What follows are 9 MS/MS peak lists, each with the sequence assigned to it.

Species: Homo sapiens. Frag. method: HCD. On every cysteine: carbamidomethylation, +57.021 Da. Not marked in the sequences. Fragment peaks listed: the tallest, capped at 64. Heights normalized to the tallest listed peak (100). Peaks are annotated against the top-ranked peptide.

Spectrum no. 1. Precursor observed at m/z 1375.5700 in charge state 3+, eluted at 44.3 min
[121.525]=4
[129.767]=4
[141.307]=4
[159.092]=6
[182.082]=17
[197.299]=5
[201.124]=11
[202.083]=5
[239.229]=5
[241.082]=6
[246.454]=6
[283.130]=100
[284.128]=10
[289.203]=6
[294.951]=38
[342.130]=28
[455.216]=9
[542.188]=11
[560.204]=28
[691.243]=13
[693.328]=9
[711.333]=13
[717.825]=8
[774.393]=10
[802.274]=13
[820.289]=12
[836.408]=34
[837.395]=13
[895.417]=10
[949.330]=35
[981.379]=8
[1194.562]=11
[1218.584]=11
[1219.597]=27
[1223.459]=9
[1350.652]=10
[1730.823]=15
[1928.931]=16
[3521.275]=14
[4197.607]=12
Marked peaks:
283.130: y2
949.330: b7
836.408: y7
342.130: internal PED
560.204: b4
1219.597: y11 iso1
182.082: y1
1928.931: y19
1730.823: y17
691.243: b5
802.274: b6-H2O
820.289: b6
201.124: internal VT
542.188: b4-H2O
1218.584: y11
455.216: internal PEDI
159.092: imm. W
Sequences that fit: {"EDWEMEEDQGEEEEEEATPTPSSGPSPSPTPEDIVTY as its M+1 isotope": "highly likely"}

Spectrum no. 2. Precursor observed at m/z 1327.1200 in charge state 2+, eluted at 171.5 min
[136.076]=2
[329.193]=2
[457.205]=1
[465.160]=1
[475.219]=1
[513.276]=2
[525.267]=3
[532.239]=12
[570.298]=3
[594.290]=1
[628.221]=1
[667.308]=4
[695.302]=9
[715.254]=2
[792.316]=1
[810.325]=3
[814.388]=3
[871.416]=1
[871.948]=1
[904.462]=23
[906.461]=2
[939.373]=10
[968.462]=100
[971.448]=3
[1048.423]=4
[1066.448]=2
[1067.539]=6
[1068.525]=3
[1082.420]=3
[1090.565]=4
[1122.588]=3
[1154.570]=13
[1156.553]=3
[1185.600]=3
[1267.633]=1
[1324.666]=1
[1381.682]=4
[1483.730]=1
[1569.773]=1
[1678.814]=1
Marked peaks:
968.462: y10
904.462: y10-CH4SO
1154.570: y12
532.239: b5-NH3
939.373: b8-NH3
695.302: b6-NH3
1067.539: y11
1381.682: y15
1090.565: y12-CH4SO
810.325: b7-NH3
570.298: y6
814.388: y8
513.276: y5
329.193: y3
136.076: imm. Y
475.219: b4-NH3
465.160: internal GYDE
1324.666: y14
871.416: y9
1569.773: y17
1267.633: y13
Sequences that fit: {"QLSYGYDEKSTGGISVPGPM[+15.9949]GPSGPR": "highly likely"}

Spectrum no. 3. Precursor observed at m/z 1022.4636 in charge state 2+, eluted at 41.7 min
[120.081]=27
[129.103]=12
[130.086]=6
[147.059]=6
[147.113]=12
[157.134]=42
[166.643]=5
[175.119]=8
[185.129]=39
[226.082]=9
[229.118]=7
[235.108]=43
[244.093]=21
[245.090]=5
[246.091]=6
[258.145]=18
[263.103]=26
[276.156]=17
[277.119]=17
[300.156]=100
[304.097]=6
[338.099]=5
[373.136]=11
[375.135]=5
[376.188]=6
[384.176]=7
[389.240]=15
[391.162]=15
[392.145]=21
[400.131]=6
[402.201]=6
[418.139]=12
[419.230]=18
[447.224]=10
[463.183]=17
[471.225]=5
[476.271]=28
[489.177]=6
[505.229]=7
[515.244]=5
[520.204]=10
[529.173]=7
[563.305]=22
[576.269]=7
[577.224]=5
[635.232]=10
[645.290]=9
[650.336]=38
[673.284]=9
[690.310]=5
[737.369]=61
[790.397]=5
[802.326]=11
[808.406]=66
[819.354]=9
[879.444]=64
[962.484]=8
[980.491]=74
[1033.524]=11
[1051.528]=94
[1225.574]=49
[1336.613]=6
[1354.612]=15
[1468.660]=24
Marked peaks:
1051.528: y11
980.491: y10
808.406: y8
879.444: y9
737.369: y7
235.108: internal DF-CO
650.336: y6
476.271: y4
120.081: imm. F
263.103: internal DF
563.305: y5
244.093: internal EN
392.145: internal DFE
258.145: y2-H2O
277.119: internal FE
276.156: y2
391.162: internal FEN
389.240: y3
129.103: y1-H2O
147.113: y1
1033.524: y11-H2O
373.136: internal ENE
520.204: internal FENE
226.082: internal EN-H2O
962.484: y10-H2O
229.118: internal LD
505.229: internal LDFE
376.188: internal LDF
130.086: y1-NH3
790.397: y8-H2O
375.135: internal NEM
Sequences that fit: {"[+43.0058]-ALDFENEMATAASSSSLEK": "almost certain"}

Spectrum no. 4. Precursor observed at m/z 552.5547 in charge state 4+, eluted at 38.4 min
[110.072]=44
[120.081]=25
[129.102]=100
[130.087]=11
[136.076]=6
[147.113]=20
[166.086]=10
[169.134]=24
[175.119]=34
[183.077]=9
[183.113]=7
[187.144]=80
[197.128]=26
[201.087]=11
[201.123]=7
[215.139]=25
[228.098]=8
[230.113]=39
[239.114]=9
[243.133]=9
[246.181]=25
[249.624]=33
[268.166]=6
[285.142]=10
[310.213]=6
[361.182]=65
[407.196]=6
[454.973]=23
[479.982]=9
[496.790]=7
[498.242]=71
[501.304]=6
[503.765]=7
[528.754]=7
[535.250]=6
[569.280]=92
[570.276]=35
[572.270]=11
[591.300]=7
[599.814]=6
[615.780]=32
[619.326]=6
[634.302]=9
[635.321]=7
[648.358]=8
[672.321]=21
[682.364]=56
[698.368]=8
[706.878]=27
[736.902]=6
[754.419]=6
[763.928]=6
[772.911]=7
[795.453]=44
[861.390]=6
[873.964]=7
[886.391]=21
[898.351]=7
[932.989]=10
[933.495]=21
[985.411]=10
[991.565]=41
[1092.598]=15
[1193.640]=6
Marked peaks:
569.280: y5
187.144: internal TI-CO
498.242: y4
361.182: y3
682.364: y6
795.453: y7
110.072: imm. H
991.565: y9
230.113: internal QT
175.119: y1
249.624: y4++
706.878: b13++
197.128: internal PV
120.081: imm. F
215.139: internal TI
169.134: internal PV-CO
933.495: y17++ iso1
1092.598: y10
285.142: y5++
932.989: y17++
239.114: internal TH
698.368: b13-NH3++
873.964: y16-NH3++
599.814: b11-H2O++
310.213: internal PVL
501.304: b5
754.419: b14-H2O++
Sequences that fit: {"KTITGFQTHTTPVLLAHGER": "almost certain"}

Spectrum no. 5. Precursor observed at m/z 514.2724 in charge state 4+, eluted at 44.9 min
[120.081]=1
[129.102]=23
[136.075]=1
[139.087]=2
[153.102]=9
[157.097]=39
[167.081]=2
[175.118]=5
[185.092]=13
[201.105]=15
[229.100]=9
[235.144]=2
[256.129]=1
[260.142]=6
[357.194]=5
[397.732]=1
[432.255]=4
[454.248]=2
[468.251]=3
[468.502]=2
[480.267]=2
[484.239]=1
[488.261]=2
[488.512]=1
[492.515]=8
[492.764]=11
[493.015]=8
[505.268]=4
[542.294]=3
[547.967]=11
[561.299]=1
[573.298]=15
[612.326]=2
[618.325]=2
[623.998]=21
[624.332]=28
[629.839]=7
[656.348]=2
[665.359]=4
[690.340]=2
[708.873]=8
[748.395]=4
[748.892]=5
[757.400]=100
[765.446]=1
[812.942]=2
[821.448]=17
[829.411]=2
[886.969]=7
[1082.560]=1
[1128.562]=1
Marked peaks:
757.400: y14++
157.097: a2
624.332: y17+++ iso1
623.998: y17+++
821.448: y15++
573.298: y10++
201.105: internal PM-CO
185.092: b2
492.764: y18++++ iso1
547.967: y15+++
229.100: internal PM
708.873: y13++
493.015: y18++++ iso2
492.515: y18++++
629.839: y11++
886.969: y16++
260.142: internal MK
748.892: y14-NH3++
357.194: internal PMK
175.118: y1
665.359: y12++
748.395: y14-H2O++
432.255: y4
505.268: y14+++
468.251: y17++++
468.502: y17++++ iso1
454.248: internal PPMK
656.348: y18+++
812.942: y15-NH3++
480.267: y8++
167.081: b2-H2O
829.411: y7-NH3
690.340: y6
561.299: y5
484.239: internal PSALD
256.129: internal PSA
1128.562: y10-NH3
Sequences that fit: {"SPPMKPSALDAIREETGVR": "almost certain"}

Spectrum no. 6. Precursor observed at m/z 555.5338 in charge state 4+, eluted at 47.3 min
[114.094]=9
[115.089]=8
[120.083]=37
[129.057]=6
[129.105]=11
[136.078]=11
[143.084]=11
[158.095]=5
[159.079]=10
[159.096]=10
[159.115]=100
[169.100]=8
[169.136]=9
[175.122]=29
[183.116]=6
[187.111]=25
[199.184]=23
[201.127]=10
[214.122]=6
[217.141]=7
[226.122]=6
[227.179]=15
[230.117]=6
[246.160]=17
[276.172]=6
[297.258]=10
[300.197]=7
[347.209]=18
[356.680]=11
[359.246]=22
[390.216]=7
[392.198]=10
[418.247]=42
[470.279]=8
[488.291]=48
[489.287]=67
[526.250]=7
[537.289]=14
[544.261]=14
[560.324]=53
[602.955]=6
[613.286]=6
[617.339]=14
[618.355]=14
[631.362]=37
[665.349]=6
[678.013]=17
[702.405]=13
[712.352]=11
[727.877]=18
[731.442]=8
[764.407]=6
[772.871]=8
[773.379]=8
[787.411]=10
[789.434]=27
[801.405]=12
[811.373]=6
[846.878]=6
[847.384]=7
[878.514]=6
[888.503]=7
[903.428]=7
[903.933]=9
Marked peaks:
489.287: y5
560.324: y6
418.247: y4
120.083: imm. F
631.362: y7
175.122: y1
789.434: y9
347.209: y3
702.405: y8
159.096: imm. W
114.094: a1
888.503: y10
230.117: internal SAA
214.122: internal AAA
276.172: y2
158.095: y1-NH3
Sequences that fit: {"[+42.0106]-VQFSAGRWGSAAAVSAAAAAATR": "highly likely"}

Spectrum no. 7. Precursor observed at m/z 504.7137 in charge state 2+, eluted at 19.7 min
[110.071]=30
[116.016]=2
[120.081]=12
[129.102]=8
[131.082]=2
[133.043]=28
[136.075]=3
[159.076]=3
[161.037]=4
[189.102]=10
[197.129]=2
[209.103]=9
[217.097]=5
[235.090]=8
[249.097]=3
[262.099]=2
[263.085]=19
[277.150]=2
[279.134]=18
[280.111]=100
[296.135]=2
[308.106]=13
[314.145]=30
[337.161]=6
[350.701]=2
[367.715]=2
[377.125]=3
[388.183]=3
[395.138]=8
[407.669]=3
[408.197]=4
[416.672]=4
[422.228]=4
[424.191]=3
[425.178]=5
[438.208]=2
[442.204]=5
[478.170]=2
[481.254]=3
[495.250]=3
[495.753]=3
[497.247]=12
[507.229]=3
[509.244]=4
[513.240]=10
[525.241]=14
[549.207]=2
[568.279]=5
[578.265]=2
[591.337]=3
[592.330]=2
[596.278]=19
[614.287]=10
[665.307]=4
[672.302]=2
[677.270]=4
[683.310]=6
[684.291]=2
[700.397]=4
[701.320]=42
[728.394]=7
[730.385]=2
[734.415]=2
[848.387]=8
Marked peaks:
280.111: a2
701.320: y7
314.145: y3
110.071: imm. H
133.043: a1
596.278: y6-H2O
308.106: b2
120.081: imm. F
513.240: y5
614.287: y6
209.103: internal HA
395.138: b3
848.387: y8
337.161: internal AQH
683.310: y7-H2O
425.178: y4-NH3
442.204: y4
416.672: b7++
677.270: b6-H2O
408.197: internal AQHA
407.669: b7-H2O++
424.191: y4-H2O
377.125: b3-H2O
159.076: y2-H2O
388.183: internal STAQ
438.208: internal TAQH
549.207: b5-H2O
478.170: b4-H2O
684.291: y7-NH3
296.135: y3-H2O
Sequences that fit: {"CFSTAQHAS": "almost certain"}

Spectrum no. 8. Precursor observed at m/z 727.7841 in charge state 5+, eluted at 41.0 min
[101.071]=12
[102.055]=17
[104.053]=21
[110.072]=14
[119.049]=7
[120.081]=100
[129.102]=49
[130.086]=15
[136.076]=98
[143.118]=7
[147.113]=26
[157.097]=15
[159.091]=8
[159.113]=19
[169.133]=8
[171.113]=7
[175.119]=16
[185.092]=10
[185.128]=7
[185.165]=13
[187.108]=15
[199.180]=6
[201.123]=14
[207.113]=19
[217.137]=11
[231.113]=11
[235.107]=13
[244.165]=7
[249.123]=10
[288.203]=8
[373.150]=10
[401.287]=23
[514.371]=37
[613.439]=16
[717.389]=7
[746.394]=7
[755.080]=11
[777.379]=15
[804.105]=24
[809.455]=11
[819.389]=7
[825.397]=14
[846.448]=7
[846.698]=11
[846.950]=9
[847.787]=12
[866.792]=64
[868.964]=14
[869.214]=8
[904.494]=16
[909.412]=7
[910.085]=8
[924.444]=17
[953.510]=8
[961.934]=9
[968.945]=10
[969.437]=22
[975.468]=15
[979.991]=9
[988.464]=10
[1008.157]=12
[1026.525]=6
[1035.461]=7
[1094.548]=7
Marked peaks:
120.081: imm. F
136.076: imm. Y
866.792: y21+++
514.371: y4
804.105: y19+++
401.287: y3
104.053: imm. M
159.113: internal SV-CO
207.113: a2
102.055: imm. E
924.444: b8
175.119: y1
613.439: y5
904.494: y22+++
187.108: internal SV
777.379: b7
110.072: imm. H
235.107: b2
847.787: y20+++
1008.157: b25+++
755.080: y18+++
953.510: y23+++
288.203: y2
717.389: y17+++
1094.548: b10
143.118: internal LG-CO
171.113: internal LG
Sequences that fit: {"YAEAKDVFLGMFLYEYARRHPDYSVVLLLR": "highly likely"}

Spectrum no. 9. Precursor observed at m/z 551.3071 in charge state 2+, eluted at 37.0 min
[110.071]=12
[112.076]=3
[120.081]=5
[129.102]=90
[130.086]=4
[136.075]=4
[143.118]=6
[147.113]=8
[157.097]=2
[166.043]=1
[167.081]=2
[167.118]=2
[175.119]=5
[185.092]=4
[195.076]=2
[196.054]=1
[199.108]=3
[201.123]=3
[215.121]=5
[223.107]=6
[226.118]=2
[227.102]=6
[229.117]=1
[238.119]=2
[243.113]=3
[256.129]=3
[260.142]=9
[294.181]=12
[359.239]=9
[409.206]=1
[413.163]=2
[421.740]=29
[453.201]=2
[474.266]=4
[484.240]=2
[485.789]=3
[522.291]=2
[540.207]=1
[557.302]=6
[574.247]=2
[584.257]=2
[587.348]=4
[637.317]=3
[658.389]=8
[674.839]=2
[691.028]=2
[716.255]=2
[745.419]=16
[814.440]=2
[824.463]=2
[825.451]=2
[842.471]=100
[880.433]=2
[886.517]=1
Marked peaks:
842.471: y8
421.740: y8++
745.419: y7
294.181: y5++
260.142: b2
359.239: y3
658.389: y6
175.119: y1
474.266: y4
587.348: y5
185.092: internal PS
201.123: internal LD-CO
485.789: y9++
256.129: internal PSA
243.113: b2-NH3
825.451: y8-NH3
824.463: y8-H2O
238.119: internal PSA-H2O
484.240: internal PSALD
157.097: internal PS-CO
167.081: internal PS-H2O
229.117: internal LD
Sequences that fit: {"MKPSALDAIR": "almost certain"}